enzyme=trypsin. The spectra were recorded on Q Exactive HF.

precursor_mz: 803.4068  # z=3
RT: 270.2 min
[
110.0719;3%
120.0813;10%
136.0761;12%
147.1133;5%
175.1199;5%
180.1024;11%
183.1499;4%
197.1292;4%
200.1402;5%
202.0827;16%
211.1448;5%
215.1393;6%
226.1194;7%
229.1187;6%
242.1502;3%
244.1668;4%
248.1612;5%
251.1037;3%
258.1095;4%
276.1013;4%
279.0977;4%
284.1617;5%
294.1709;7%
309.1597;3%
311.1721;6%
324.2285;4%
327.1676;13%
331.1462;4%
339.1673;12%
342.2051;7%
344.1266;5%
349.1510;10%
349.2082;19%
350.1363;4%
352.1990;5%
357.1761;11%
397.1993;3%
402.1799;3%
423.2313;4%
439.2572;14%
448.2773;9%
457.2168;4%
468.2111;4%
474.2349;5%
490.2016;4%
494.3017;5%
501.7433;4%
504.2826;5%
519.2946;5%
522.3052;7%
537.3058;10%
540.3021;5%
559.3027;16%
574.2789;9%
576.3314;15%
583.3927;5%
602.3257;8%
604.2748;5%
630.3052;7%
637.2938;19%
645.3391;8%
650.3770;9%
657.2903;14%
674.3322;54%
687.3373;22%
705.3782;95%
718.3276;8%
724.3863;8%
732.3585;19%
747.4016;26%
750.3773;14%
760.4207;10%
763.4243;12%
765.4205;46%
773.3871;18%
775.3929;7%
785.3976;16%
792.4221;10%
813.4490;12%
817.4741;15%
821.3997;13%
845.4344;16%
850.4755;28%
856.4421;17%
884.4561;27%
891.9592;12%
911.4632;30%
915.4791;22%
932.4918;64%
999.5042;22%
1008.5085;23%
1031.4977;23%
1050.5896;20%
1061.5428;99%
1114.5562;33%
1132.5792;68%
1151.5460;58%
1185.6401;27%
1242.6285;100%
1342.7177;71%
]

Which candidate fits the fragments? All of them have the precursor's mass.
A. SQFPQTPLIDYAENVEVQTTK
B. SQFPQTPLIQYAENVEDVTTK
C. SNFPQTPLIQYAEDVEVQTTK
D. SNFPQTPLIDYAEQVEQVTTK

Option D: SNFPQTPLIDYAEQVEQVTTK.

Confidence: firm
Peak annotations: 147.1133 [y1], 248.1612 [y2], 349.2082 [y3], 448.2773 [y4], 576.3314 [y5], 705.3782 [y6], 932.4918 [y8], 1061.5428 [y9], 1132.5792 [y10], 202.0827 [b2], 349.1510 [b3], 559.3027 [y5-NH3], 915.4791 [y8-NH3], 331.1462 [b3-H2O], 657.2903 [b6-H2O], 324.2285 [PLI internal], 327.1676 [PQT internal], 339.1673 [EQV-H2O internal], 342.2051 [LID internal], 350.1363 [DYA internal], 357.1761 [EQV internal], 439.2572 [PLID internal], 474.2349 [FPQT internal], 537.3058 [PQTPL internal], 120.0813 [imm F], 136.0761 [imm Y]